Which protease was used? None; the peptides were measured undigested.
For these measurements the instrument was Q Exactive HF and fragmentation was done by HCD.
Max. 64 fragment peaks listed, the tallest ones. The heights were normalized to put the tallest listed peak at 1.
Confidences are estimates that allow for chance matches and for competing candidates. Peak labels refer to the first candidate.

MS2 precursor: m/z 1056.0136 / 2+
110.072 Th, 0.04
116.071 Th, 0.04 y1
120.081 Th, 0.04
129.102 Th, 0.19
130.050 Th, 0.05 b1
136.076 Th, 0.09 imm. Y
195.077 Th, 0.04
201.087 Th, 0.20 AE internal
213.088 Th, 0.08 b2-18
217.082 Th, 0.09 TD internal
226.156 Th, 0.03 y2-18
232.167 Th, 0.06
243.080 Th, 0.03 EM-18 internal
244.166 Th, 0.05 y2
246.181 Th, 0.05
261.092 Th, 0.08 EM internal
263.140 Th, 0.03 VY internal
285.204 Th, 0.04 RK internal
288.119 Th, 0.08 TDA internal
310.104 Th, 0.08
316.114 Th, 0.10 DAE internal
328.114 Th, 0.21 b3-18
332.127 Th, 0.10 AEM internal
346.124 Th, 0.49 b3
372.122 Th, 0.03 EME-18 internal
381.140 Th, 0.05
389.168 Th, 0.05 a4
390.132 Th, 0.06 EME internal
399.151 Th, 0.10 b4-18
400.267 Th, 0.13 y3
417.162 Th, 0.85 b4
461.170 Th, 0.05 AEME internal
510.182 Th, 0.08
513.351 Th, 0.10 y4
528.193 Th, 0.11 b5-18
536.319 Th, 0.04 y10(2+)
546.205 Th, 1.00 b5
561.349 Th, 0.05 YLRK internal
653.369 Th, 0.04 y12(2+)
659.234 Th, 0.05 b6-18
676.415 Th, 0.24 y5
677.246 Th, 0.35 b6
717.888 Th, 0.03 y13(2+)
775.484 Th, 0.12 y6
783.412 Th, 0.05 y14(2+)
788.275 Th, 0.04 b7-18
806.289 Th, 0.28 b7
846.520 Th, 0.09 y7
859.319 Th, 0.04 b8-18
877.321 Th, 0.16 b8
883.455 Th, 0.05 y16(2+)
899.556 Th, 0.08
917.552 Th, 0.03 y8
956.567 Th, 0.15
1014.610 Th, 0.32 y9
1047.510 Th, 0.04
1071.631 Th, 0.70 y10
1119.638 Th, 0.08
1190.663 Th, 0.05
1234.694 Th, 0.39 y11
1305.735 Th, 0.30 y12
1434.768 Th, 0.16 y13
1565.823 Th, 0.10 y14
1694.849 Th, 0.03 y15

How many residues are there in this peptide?
The peptide has 19 residues.

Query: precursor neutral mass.
2110.013 Da, the result of (m/z minus 1.00728) times 2.

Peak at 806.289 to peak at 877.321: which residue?
Observed difference: 71.032. Matching residue: alanine (A). Residue mass: 71.037.

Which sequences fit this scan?
[Acetyl]-STDAEMEAYGPAAVYLRKP - confident

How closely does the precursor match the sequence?
Referenced to the computed m/z of 1056.0093, the error is +4.0 ppm.